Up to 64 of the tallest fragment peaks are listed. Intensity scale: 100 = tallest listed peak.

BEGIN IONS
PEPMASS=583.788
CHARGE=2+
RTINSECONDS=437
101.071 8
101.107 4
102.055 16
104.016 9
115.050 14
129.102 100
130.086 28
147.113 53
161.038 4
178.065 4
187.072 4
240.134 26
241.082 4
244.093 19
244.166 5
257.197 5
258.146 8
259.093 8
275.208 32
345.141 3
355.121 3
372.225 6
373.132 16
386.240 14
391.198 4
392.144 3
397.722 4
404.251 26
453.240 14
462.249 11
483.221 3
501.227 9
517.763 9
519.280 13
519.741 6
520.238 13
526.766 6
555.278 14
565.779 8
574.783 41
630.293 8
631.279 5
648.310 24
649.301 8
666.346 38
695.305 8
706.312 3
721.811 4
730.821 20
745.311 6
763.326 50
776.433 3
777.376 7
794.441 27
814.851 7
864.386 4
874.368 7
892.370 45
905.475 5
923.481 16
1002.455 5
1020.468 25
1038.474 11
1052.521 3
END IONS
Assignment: GGEEKFDEKK (near certain)
PTMs: none; Share of listed intensity explained: 84%; Backbone bonds with an ion: 9 of 9; Protein: Peptidyl-prolyl cis-trans isomerase (Amuc_1282, B2URM2); Position in protein: 153-162; Protein's organism: Akkermansia muciniphila; Measured neutral mass: 1165.561 Da
Explained peaks:
mz,ion
129.102,y1-H2O
147.113,y1
763.326,b7
892.370,b8
574.783,p-H2O^2
666.346,y5
275.208,y2
130.086,y1-NH3
794.441,y6
240.134,int. EK-H2O
404.251,y3
1020.468,b9
244.093,b3
373.132,b4
923.481,y7
102.055,imm. E
453.240,y7-H2O^2
386.240,y3-H2O
555.278,y9^2
115.050,b2
520.238,int. EKFD
519.280,y4
462.249,y7^2
517.763,y8-H2O^2
501.227,b5
258.146,int. EK
630.293,b6-H2O
259.093,int. EE
874.368,b8-H2O
745.311,b7-H2O
526.766,y8^2
631.279,b6-NH3
905.475,y7-H2O
1002.455,b9-H2O
257.197,y2-H2O
241.082,int. EE-H2O
187.072,int. GE
101.107,imm. K
391.198,int. KFD
397.722,y6^2
483.221,b5-H2O
392.144,int. FDE
355.121,b4-H2O
776.433,y6-H2O
1052.521,y8
345.141,a4

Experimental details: Sample source (organism): Akkermansia muciniphila ATCC BAA-835. Experimental condition: strain: MucT (ATCC BAA-835); material: cells; medium: basal medium; treatment: vehicle control; time: 12 h. The peptides result from digestion with trypsin. Acquisition: HCD on Orbitrap Exploris 480.